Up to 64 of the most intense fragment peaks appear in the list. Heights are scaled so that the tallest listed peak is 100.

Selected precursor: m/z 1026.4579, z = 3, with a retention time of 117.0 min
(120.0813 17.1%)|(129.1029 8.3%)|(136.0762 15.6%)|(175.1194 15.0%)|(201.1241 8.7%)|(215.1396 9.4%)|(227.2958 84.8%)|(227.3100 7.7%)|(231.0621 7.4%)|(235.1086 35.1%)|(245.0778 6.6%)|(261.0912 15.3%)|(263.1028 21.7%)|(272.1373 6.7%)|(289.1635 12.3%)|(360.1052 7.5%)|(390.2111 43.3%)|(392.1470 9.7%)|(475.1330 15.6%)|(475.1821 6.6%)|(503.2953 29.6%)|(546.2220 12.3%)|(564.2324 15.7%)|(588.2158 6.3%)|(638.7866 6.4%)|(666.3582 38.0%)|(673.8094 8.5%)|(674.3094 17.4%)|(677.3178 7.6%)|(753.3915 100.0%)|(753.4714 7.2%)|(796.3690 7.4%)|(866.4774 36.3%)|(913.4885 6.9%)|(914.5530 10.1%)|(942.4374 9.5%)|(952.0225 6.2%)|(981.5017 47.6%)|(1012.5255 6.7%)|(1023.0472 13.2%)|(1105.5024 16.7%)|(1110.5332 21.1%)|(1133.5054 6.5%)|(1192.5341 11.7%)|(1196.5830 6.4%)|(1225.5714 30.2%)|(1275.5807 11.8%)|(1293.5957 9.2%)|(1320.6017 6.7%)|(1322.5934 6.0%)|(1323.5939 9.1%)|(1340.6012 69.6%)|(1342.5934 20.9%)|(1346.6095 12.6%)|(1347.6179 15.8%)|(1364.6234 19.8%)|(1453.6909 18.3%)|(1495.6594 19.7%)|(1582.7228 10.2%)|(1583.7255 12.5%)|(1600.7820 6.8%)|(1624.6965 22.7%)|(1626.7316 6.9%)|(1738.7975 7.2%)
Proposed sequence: DFETAIQHYSTAMEIDDEDISYITNR (99%)
Modified residues: none; Theoretical neutral mass: 3076.3608 Da; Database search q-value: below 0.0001; Order not fixed by the main ion series: D1-F2, T4-A5, Q7-H8
Annotation:
* 175.1194 = y1+
* 289.1635 = y2+
* 390.2111 = y3+
* 503.2953 = y4+
* 666.3582 = y5+
* 753.3915 = y6+
* 866.4774 = y7+
* 981.5017 = y8+
* 1110.5332 = y9+
* 1225.5714 = y10+
* 1340.6012 = y11+
* 1453.6909 = y12+
* 1582.7228 = y13+
* 263.1028 = b2+
* 392.1470 = b3+
* 564.2324 = b5+
* 677.3178 = b6+
* 942.4374 = b8+
* 1105.5024 = b9+
* 1192.5341 = b10+
* 1293.5957 = b11+
* 1364.6234 = b12+
* 1495.6594 = b13+
* 1624.6965 = b14+
* 272.1373 = y2-NH3+
* 1322.5934 = y11-H2O+
* 475.1821 = b4-H2O+
* 546.2220 = b5-H2O+
* 1275.5807 = b11-H2O+
* 638.7866 = b11-NH3++
* 1346.6095 = b12-H2O+
* 673.8094 = b12-H2O++
* 235.1086 = a2+
* 201.1241 = internal IS
* 215.1396 = internal IT
* 231.0621 = internal DD
* 245.0778 = internal DE
* 261.0912 = internal ME
* 360.1052 = internal DDE
* 475.1330 = internal DDED
* 120.0813 = Imm-F
* 136.0762 = Imm-Y
* 1323.5939 = y11-H2O+ iso1
* 1347.6179 = b12-H2O+ iso1
* 1583.7255 = y13+ iso1

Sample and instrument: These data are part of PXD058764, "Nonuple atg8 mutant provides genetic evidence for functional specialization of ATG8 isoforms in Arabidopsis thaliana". The sample analysed here came from Arabidopsis thaliana. The proteins had been digested by trypsin. Which instrument and fragmentation? Orbitrap Exploris 480 and HCD.